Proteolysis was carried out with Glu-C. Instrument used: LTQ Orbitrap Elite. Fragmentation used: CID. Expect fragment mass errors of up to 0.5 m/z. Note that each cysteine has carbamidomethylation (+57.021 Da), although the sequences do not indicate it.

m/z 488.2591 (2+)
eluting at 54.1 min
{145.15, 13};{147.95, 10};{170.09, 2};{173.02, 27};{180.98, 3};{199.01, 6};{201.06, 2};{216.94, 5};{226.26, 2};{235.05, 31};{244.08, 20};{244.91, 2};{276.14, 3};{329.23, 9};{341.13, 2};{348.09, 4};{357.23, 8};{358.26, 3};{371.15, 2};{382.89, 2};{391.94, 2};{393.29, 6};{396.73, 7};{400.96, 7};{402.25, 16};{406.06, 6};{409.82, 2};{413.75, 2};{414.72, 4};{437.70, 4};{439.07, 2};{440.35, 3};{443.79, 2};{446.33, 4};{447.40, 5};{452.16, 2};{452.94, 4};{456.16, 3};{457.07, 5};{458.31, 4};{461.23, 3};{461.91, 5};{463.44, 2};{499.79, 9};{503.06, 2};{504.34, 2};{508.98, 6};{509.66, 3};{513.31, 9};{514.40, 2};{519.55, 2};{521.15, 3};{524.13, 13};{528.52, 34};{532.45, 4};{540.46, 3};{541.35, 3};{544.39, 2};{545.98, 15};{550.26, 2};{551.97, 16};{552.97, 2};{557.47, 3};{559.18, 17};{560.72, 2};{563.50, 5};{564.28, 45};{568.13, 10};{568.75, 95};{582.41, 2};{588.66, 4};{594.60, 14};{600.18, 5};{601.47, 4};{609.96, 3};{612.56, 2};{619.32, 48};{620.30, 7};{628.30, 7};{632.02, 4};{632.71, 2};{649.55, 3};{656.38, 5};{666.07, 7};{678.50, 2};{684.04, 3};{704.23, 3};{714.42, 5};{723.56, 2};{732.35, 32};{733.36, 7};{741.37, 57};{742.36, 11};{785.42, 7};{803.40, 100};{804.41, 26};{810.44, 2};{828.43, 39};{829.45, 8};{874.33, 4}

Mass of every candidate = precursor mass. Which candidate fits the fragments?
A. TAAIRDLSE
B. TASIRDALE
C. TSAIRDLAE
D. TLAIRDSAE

Option A: TAAIRDLSE.

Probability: 0.99
Peak labels: a(2) = 145.15, y(1) = 147.95, b(2) = 173.02, y(2) = 235.05, b(3) = 244.08, a(4) = 329.23, y(3) = 348.09, b(4) = 357.23, y(7)++ = 402.25, b(5) = 513.31, b(5) 13C = 514.40, y(5) = 619.32, y(5) 13C = 620.30, b(6) = 628.30, y(6) = 732.35, y(6) 13C = 733.36, b(7) = 741.37, b(7) 13C = 742.36, y(7)-H2O = 785.42, y(7) = 803.40, y(7) 13C = 804.41, b(8)-H2O = 810.44, b(8) = 828.43, b(8) 13C = 829.45, y(8) = 874.33